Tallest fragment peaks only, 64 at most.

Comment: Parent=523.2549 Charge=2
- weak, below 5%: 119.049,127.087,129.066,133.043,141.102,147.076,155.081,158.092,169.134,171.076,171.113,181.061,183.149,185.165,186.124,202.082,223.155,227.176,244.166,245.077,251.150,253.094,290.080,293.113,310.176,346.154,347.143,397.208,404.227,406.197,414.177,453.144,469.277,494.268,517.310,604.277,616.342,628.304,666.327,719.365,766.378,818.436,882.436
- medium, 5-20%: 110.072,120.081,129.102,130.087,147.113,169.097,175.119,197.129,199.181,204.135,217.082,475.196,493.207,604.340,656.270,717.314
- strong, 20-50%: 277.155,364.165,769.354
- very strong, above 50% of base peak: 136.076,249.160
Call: YILYEC[Carbamidomethyl]GK, probability 99%
Formula: C48H72N10O14S
Theoretical neutral mass: 1044.4950 Da
Mass error: +0.2 ppm
Cleavages seen: 7 of 7
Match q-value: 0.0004
Neutral mass: 1044.495 Da
Order not fixed by the main ion series: none
Fragment annotation: y1 = 147.113; y2 = 204.135; y3 = 364.165; y4 = 493.207; y5 = 656.270; y6 = 769.354; y7 = 882.436; b2 = 277.155; y1-H2O = 129.102; y1-NH3 = 130.087; y2-H2O = 186.124; y3-H2O = 346.154; y4-H2O = 475.196; a2 = 249.160; internal IL-CO = 199.181; internal IL = 227.176; internal EC[Carbamidomethyl] = 290.080; internal YE = 293.113; internal LYE = 406.197; internal YEC[Carbamidomethyl] = 453.144; C(cam) immonium = 133.043; Y immonium = 136.076

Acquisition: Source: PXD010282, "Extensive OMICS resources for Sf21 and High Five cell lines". Organisms in this study: Spodoptera frugiperda and Trichoplusia ni. Sample conditions: strain: Sf21; material: cells; extract: tryptic peptides, high pH reversed-phase prefractionated; method: MaxQuant Andromeda peak list, HCD FTMS. Protease used: trypsin. Multiply charged fragments may be listed at their singly charged m/z, since the data were charge-deconvoluted.